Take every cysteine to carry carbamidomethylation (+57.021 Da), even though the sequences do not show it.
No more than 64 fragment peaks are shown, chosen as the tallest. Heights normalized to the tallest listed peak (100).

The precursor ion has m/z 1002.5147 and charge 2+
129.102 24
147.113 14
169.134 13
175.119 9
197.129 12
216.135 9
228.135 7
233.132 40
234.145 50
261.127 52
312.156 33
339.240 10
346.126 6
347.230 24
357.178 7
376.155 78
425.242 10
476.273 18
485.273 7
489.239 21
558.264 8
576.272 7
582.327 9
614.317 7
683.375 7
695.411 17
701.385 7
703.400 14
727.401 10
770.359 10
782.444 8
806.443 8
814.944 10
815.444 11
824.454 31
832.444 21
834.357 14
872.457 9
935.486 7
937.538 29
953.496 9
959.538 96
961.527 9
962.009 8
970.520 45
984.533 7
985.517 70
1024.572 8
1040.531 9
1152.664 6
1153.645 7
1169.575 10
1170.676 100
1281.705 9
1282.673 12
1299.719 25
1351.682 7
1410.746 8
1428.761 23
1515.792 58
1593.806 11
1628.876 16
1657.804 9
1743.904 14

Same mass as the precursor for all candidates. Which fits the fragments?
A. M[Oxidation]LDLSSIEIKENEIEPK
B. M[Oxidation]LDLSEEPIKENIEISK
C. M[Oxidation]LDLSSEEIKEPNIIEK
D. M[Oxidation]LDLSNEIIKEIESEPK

Answer: B
Tally of matched b and y ions: 11 for A, 20 for B, 12 for C and 12 for D.

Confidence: very high, 99%
Marked peaks: 147.113 (y1), 234.145 (y2), 347.230 (y3), 476.273 (y4), 703.400 (y6), 832.444 (y7), 1170.676 (y10), 1299.719 (y11), 1428.761 (y12), 1515.792 (y13), 1628.876 (y14), 814.944 (y14²⁺), 1743.904 (y15), 872.457 (y15²⁺), 261.127 (b2), 376.155 (b3), 489.239 (b4), 576.272 (b5), 834.357 (b7), 1657.804 (b14), 129.102 (y1-H2O), 216.135 (y2-H2O), 1152.664 (y10-H2O), 1153.645 (y10-NH3), 1281.705 (y11-H2O), 1410.746 (y12-H2O), 197.129 (b2-CH4SO), 312.156 (b3-CH4SO), 425.242 (b4-CH4SO), 558.264 (b5-H2O), 770.359 (b7-CH4SO), 1351.682 (b12-CH4SO), 1593.806 (b14-CH4SO), 233.132 (a2), 970.520 (parent-CH4SO²⁺), 228.135 (internal NI), 339.240 (internal PIK), 346.126 (internal SEE), 357.178 (internal ENI), 485.273 (internal IKEN), 582.327 (internal PIKEN), 695.411 (internal PIKENI), 815.444 (y14²⁺+i)